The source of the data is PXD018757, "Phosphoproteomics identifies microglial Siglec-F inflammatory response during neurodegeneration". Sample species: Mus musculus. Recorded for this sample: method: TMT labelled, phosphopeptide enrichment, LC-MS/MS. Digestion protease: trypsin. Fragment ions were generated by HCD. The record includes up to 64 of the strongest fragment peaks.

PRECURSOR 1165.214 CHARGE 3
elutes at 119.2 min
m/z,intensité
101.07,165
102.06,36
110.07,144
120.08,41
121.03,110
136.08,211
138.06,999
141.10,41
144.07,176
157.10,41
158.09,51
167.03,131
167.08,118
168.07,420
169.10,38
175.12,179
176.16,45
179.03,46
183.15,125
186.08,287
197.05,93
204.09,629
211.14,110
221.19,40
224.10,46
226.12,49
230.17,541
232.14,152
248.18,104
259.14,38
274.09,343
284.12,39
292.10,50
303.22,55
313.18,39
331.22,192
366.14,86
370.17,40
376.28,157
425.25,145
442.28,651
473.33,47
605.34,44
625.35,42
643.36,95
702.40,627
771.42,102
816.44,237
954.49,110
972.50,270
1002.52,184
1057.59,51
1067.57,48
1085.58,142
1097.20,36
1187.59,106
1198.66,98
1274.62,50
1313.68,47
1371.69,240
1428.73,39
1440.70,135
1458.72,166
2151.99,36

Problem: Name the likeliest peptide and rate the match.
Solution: [+229.1629]-TPSQQSNILDNGQEDVS[+79.9663]PSGQWNPYPLGR [confident, 99%]

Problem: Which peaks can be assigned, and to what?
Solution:
ion	m/z
y1	175.12
y2	232.14
y4	442.28
y5	605.34
y6	702.40
y7	816.44
y8	1002.52
y10	1187.59
y11	1274.62
y12	1371.69
b1	331.22
b4	643.36
b5	771.42
b7	972.50
b8	1085.58
b9	1198.66
b10	1313.68
y1-17	158.09
y4-17	425.25
y13-98	1440.70
b4-18	625.35
b7-18	954.49
b8-18	1067.57
a1	303.22
a8	1057.59
int. PL-28	183.15
int. PL	211.14
int. PSGQ	370.17
immonium Q	101.07
immonium E	102.06
immonium Y	136.08
tag ion	230.17

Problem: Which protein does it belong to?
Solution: Leucine-rich repeat-containing protein 7 (Lrrc7, Q80TE7), residues 1286 to 1314.